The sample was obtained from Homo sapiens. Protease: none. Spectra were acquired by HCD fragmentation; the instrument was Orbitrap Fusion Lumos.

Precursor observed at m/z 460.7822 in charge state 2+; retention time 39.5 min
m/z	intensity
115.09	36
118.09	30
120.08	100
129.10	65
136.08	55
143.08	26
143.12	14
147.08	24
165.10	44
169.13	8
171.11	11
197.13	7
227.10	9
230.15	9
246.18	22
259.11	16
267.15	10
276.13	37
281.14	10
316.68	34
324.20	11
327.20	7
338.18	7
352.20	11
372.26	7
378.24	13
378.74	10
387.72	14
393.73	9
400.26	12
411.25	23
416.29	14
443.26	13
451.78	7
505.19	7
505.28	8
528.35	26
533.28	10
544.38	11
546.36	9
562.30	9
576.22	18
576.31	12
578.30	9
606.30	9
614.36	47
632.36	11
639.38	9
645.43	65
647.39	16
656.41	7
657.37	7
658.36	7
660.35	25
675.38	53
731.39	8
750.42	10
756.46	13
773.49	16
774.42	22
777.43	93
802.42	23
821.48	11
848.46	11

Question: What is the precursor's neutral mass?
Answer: A neutral mass of 919.550 Da follows from (m/z − 1.00728) × 2.

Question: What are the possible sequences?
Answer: FQTKGIKV
Match confidence: 99%

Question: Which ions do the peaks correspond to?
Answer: {"118.09": "y1", "120.08": "imm F", "246.18": "y2", "259.11": "b2-NH3", "276.13": "b2", "378.24": "y7-H2O(2+)", "378.74": "y7-NH3(2+)", "393.73": "b7-NH3(2+)", "400.26": "int. TKGI", "416.29": "y4", "451.78": "p-H2O(2+)", "505.28": "b4", "544.38": "y5", "562.30": "b5", "645.43": "y6", "647.39": "a6", "657.37": "b6-H2O", "658.36": "b6-NH3", "675.38": "b6", "756.46": "y7-NH3", "773.49": "y7"}